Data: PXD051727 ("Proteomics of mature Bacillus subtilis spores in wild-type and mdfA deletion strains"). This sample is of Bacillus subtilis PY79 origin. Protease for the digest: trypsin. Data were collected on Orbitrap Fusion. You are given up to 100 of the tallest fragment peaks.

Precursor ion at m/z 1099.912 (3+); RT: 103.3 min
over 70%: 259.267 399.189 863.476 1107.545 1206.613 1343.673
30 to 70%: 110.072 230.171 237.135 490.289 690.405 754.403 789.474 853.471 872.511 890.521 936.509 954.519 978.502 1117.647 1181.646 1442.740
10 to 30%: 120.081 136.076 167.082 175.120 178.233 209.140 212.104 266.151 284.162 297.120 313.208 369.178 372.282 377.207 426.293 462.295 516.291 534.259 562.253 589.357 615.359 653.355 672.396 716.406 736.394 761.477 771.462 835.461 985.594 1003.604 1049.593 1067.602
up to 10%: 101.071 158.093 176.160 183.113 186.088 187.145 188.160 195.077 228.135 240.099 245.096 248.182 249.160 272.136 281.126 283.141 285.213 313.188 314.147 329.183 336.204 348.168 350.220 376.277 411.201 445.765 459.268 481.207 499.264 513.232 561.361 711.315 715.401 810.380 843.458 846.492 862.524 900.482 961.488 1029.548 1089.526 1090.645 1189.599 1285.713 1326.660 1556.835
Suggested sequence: [+229.1629]-M[+15.9949]IYTVTLNPSVDYIVHVEDFTVGGLNR, 0.90
Modifications: a TMT 6/10/11-plex tag on the N-terminus and oxidation on M1
Monoisotopic mass: 3296.6954 Da
Cleavages seen: 19 of 26
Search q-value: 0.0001
Protein: 1-phosphofructokinase (fruK, O31714)
Species: Bacillus subtilis
Residues whose order the peaks leave open: P9-I14, G24-N26
Fragment matches: 110.07 [imm. H]; 120.08 [imm. F]; 136.08 [imm. Y]; 158.09 [y1-NH3]; 175.12 [y1]; 209.14 [VH-CO internal]; 212.10 [NP internal]; 228.14 [LN internal]; 230.17 [whole tag]; 237.14 [VH internal]; 266.15 [PSV-H2O internal]; 272.14 [y2-NH3]; 284.16 [PSV internal]; 329.18 [TLN internal]; 336.20 [VHV internal]; 350.22 [IVH internal]; 377.21 [b1]; 399.19 [PSVD internal]; 426.29 [b2-CH4SO]; 459.27 [y4]; 462.30 [a2]; 481.21 [HVED internal]; 490.29 [b2]; 499.26 [y5-NH3]; 516.29 [y5]; 562.25 [PSVDY internal]; 589.36 [b3-CH4SO]; 615.36 [y6]; 653.36 [b3]; 690.41 [b4-CH4SO]; 716.41 [y7]; 736.39 [b4-H2O]; 754.40 [b4]; 789.47 [b5-CH4SO]; 835.46 [b5-H2O]; 853.47 [b5]; 863.48 [y8]; 890.52 [b6-CH4SO]; 936.51 [b6-H2O]; 954.52 [b6]; 978.50 [y9]; 1003.60 [b7-CH4SO]; 1049.59 [b7-H2O]; 1067.60 [b7]; 1089.53 [y10-H2O]; 1107.55 [y10]; 1117.65 [b8-CH4SO]; 1181.65 [b8]; 1206.61 [y11]; 1343.67 [y12]; 1442.74 [y13]